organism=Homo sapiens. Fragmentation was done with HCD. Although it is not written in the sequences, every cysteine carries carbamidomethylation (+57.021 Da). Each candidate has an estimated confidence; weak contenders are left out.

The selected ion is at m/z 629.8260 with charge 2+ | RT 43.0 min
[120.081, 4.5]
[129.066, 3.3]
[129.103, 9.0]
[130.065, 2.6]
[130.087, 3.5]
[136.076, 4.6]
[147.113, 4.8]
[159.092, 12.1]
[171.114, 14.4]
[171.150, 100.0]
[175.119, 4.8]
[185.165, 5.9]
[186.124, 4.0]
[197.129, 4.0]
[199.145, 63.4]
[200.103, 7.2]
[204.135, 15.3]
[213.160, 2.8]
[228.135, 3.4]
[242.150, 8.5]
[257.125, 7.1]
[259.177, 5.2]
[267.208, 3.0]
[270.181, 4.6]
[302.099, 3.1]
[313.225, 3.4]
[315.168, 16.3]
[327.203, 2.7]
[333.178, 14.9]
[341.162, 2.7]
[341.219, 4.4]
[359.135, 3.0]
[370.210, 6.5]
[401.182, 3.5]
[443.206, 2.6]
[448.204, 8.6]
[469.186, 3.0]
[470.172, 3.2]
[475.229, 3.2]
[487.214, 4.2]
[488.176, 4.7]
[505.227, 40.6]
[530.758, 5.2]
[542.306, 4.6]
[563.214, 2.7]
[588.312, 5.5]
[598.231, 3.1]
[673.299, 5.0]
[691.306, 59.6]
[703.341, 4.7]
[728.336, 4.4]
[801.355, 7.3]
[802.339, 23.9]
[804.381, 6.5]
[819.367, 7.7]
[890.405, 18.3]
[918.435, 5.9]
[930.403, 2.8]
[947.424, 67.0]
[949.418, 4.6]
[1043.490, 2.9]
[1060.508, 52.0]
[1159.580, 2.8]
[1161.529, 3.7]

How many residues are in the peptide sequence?
Number of residues: 12.

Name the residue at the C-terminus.
Lysine, symbol K.

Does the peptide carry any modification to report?
No reportable modification.

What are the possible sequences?
VVLGAQWGDEGK
Conf.: high
Competing matches: n/a

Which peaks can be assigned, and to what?
129.066  int. GA
129.103  y1-H2O
130.087  y1-NH3
147.113  y1
159.092  imm(W)
171.114  int. LG
171.150  a2
185.165  int. VL-CO
186.124  y2-H2O
199.145  b2
200.103  int. AQ
204.135  y2
213.160  int. VL
242.150  int. LGA
257.125  int. GAQ
270.181  int. VLG
302.099  int. GDE
315.168  y3-H2O
333.178  y3
341.219  int. VLGA
359.135  int. WGD
370.210  int. LGAQ
401.182  y7-H2O^2
443.206  int. GAQW
448.204  y4
487.214  y5-H2O
488.176  int. WGDE
505.227  y5
530.758  y10^2
673.299  y6-H2O
691.306  y6
801.355  y7-H2O
802.339  y7-NH3
819.367  y7
890.405  y8
930.403  y9-NH3
947.424  y9
1043.490  y10-NH3
1060.508  y10
1159.580  y11

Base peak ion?
For m/z 171.150, the assignment is a2: the first 2 residues (VV), charge 1+, minus CO.

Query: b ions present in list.
b2.

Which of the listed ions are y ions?
y1, y2, y3, y4, y5, y6, y7, y8, y9, y10 and y11.